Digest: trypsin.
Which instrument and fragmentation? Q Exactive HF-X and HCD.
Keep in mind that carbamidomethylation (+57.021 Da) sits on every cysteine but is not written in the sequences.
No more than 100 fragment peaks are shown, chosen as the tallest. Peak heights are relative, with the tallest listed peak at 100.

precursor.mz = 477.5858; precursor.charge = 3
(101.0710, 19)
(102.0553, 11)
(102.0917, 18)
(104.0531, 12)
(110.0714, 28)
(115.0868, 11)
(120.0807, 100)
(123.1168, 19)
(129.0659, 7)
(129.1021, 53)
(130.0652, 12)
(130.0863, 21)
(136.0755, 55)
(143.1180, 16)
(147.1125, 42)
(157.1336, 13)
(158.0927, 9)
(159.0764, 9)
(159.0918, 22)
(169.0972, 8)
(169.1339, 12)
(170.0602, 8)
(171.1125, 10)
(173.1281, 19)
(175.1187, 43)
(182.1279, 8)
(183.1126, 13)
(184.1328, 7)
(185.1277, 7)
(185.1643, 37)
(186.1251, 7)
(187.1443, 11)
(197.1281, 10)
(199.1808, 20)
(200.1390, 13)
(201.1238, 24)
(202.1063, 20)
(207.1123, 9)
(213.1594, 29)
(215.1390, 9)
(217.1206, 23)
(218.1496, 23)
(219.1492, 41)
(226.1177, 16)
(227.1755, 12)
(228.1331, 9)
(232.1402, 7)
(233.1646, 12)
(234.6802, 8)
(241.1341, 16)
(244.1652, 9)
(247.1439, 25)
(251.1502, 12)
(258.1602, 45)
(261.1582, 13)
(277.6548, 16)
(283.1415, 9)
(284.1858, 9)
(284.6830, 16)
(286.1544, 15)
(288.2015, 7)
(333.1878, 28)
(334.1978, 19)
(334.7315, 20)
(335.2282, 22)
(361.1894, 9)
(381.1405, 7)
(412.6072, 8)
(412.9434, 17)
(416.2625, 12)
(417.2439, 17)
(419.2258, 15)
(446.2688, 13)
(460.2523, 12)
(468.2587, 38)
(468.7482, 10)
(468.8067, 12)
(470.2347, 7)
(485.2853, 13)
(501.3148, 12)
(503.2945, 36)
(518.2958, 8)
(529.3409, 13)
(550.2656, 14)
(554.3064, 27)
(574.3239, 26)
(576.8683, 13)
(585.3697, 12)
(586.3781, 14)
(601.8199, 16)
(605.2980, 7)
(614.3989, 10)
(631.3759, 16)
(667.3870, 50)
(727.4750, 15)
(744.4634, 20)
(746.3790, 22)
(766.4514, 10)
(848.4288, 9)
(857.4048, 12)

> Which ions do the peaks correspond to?
101.0710 is imm. Q, 120.0807 is imm. F, 158.0927 is y1-NH3, 175.1187 is y1, 219.1492 is a2, 232.1402 is y2, 247.1439 is b2, 283.1415 is internal-GPQ, 333.1878 is y3, 446.2688 is y4, 460.2523 is b5, 485.2853 is y5-H2O, 503.2945 is y5, 574.3239 is y6, 746.3790 is y8, 857.4048 is b9

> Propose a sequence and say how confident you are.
{"FVVGGPQGDAGLTGR": "confident"}

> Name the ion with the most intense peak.
The ion imm. F gives the peak at m/z 120.0807; it corresponds to the immonium ion of phenylalanine.

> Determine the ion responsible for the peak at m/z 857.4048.
Assignment for m/z 857.4048: b9, i.e. the first 9 residues (FVVGGPQGD), charge 1+.

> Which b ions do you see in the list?
b2, b5 and b9.